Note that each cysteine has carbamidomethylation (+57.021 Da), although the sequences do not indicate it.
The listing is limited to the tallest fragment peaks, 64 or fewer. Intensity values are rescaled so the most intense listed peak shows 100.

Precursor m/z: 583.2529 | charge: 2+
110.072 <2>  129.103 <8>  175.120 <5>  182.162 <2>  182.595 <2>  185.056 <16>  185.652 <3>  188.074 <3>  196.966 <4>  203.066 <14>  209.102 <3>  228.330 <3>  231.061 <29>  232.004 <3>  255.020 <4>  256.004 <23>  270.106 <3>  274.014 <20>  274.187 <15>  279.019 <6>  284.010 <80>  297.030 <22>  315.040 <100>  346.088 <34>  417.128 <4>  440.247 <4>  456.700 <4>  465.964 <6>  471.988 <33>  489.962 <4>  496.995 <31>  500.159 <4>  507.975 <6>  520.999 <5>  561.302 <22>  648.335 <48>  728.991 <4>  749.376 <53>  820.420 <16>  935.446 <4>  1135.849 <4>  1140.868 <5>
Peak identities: {"y(1)": 175.120, "a(2)": 203.066, "b(2)": 231.061, "y(2)": 274.187, "b(3)": 346.088, "b(4)": 417.128, "b(5)-H2O": 500.159, "y(5)": 561.302, "y(6)": 648.335, "y(7)": 749.376, "y(8)": 820.420, "y(9)": 935.446}
Peptide candidates:
* DDDATSGTEVR, almost certain
Modifications: none
Theoretical neutral mass: 1164.4895 Da
Precursor mass error: +1.5 ppm
Matched intensity: 38%
From protein: Protein kinase C and casein kinase substrate in neurons protein 2 (PACSIN2, Q9UNF0)
Protein positions: 420-430
Protein's organism: Homo sapiens
Measured neutral mass: 1164.491 Da
Residues the ladder does not order: G7-E9

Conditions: Biological source: Homo sapiens. Precursors were fragmented using HCD.